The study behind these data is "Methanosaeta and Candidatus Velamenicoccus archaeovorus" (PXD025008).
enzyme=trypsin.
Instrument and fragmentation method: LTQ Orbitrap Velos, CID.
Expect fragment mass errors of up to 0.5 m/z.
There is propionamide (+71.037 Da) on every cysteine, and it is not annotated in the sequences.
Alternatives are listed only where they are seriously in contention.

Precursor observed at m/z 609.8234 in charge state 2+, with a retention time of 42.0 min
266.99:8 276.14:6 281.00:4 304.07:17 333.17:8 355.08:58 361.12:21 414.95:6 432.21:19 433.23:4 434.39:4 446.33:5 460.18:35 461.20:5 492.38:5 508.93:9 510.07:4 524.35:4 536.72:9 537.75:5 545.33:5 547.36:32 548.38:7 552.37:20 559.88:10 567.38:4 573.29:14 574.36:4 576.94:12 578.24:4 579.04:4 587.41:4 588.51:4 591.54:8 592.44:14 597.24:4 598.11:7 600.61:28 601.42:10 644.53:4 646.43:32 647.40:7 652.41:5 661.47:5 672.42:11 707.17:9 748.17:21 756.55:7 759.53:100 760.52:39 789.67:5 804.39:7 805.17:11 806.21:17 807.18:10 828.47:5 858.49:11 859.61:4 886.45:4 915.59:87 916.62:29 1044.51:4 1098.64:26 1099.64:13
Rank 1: CEGVLVTLGEK (very strong)
Monoisotopic mass: 1217.6326 Da; Precursor mass error: -0.3 ppm; Explained intensity: 54%; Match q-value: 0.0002; Observed mass: 1217.632 Da
Identified fragments:
266.99 8 ?
276.14 6 ?
281.00 4 ?
304.07 17 b2
333.17 8 ?
355.08 58 ?
361.12 21 b3
414.95 6 ?
432.21 19 a4
433.23 4 ?
434.39 4 ?
446.33 5 y4
460.18 35 b4
461.20 5 b4 M+1
492.38 5 ?
508.93 9 ?
510.07 4 ?
524.35 4 ?
536.72 9 ?
537.75 5 ?
545.33 5 a5
547.36 32 y5
548.38 7 y5 M+1
552.37 20 ?
559.88 10 ?
567.38 4 ?
573.29 14 b5
574.36 4 b5 M+1
576.94 12 ?
578.24 4 ?
579.04 4 ?
587.41 4 ?
588.51 4 ?
591.54 8 ?
592.44 14 ?
597.24 4 ?
598.11 7 ?
600.61 28 ?
601.42 10 ?
644.53 4 ?
646.43 32 y6
647.40 7 y6 M+1
652.41 5 ?
661.47 5 ?
672.42 11 b6
707.17 9 ?
748.17 21 ?
756.55 7 ?
759.53 100 y7
760.52 39 y7 M+1
789.67 5 ?
804.39 7 ?
805.17 11 ?
806.21 17 ?
807.18 10 ?
828.47 5 ?
858.49 11 y8
859.61 4 y8 M+1
886.45 4 b8
915.59 87 y9
916.62 29 y9 M+1
1044.51 4 ?
1098.64 26 ?
1099.64 13 ?